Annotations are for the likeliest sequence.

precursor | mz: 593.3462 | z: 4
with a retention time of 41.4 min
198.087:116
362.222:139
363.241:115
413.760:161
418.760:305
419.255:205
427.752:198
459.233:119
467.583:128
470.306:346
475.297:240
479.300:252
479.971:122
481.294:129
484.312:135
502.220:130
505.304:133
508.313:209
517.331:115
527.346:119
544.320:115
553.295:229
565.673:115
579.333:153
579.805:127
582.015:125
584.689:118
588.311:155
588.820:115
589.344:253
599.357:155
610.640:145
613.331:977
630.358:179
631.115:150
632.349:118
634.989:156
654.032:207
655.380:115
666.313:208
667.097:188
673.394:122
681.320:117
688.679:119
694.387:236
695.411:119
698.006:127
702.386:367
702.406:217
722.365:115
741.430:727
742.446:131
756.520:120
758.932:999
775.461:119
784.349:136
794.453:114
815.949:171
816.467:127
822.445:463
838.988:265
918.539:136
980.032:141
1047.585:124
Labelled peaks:
* 508.313 = y4
* 694.387 = y5
* 822.445 = y6
* 1047.585 = y8
* 702.386 = y11++
* 758.932 = y12++
* 613.331 = b5
* 741.430 = b6
* 427.752 = b7++
* 838.988 = b14++
* 418.760 = b7-H2O++
* 475.297 = b8-H2O++
* 702.406 = b12-NH3++
Peptide: ERVLDKILIENPKQWLTFK
Estimated probability: 0.90
Molecular formula: C111H180N28O29; Share of listed intensity explained: 42%; Cleavages seen: 8 of 18; Taxon: Mus musculus; Measured neutral mass: 2369.356 Da; Residues whose order the peaks leave open: E1-D5, I9-N11, P12-K13, L16-K19

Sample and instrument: Sample source (organism): Mus musculus. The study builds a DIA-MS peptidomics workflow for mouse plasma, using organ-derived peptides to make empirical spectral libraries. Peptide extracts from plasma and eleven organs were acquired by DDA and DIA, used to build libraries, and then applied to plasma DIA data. Sample conditions: material: liver; extract: endogenous peptide extract. The peptides were measured without protease digestion. Spectra from timsTOF HT.